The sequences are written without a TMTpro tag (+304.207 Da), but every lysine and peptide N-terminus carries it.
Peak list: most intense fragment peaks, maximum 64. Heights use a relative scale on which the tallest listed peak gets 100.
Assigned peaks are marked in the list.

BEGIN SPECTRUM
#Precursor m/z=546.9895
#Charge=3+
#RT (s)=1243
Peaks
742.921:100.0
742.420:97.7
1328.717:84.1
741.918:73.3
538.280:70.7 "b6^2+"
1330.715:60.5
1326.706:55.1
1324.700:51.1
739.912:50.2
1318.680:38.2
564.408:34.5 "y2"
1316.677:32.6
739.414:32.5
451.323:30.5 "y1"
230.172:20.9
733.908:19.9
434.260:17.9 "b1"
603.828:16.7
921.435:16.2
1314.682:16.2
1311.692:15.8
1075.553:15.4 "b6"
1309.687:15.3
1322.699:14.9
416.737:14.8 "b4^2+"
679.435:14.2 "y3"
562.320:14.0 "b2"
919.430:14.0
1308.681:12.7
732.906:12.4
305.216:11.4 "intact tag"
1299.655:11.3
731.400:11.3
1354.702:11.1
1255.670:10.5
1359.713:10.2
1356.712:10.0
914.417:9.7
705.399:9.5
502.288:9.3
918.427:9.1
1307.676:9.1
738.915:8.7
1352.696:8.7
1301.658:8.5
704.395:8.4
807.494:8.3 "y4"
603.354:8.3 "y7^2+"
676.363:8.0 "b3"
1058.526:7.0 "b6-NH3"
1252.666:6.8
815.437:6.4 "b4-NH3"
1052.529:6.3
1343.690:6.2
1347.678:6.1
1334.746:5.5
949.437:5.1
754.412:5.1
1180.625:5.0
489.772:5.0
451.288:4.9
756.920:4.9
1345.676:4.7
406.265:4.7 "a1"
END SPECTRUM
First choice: EQNRQDIK [0.99]
Molecular formula: C57[13C]14H121N17[15N]4O22
Theoretical neutral mass: 1637.9346 Da
Intensity explained: 20%
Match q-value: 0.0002
From protein: Beta-adducin (Add2, Q9QYB8)
Taxon: Mus musculus

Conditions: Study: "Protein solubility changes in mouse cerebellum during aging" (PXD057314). This sample is of Mus musculus origin. Experimental condition: run type: fraction series; material: cerebellum; fraction: 54. Digestion enzyme: trypsin. Acquired on Orbitrap Exploris 480 with HCD.